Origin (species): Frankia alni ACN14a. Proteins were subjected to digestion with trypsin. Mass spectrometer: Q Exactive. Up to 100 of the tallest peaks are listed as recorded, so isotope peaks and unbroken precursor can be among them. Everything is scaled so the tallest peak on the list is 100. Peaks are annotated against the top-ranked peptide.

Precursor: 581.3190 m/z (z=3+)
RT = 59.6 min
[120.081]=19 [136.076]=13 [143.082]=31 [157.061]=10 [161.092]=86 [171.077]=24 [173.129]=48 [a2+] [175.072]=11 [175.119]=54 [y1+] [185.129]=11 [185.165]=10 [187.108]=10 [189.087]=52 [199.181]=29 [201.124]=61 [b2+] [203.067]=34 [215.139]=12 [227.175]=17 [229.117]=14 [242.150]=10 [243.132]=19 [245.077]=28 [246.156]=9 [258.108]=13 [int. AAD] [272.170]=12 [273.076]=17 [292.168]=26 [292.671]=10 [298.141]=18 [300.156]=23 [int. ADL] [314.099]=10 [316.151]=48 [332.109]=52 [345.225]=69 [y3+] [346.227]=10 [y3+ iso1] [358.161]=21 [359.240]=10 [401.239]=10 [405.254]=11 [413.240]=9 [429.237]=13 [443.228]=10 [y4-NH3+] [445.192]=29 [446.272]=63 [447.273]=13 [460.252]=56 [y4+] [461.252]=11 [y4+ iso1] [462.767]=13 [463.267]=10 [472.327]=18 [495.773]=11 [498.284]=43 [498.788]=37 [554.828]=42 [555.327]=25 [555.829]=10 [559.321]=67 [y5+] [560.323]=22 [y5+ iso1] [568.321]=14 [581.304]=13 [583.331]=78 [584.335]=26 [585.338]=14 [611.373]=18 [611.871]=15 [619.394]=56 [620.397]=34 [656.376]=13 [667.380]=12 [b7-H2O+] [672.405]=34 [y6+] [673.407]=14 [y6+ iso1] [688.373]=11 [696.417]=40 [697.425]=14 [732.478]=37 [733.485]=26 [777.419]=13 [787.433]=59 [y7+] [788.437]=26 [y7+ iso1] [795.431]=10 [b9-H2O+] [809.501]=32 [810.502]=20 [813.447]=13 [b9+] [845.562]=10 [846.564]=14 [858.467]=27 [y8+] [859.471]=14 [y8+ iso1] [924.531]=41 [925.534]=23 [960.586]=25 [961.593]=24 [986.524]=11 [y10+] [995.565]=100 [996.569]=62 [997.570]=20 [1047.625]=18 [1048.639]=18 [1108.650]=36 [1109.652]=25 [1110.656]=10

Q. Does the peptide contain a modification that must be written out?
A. No, nothing to report.

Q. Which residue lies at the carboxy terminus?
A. Arginine [R].

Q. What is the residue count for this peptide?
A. The peptide has 18 residues.

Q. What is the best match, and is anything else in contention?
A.
1. SLLQTAAAGAADLVDGLR (99%)
Looks chimeric with: LSDLLFILAR (2+), giving y2+ = 246.156, b3+ = 316.151, y3+ = 359.240, b4+ = 429.237, y4+ = 472.327, y5+ = 619.394, y6+ = 732.478, y7+ = 845.562, y8+ = 960.586, y9+ = 1047.625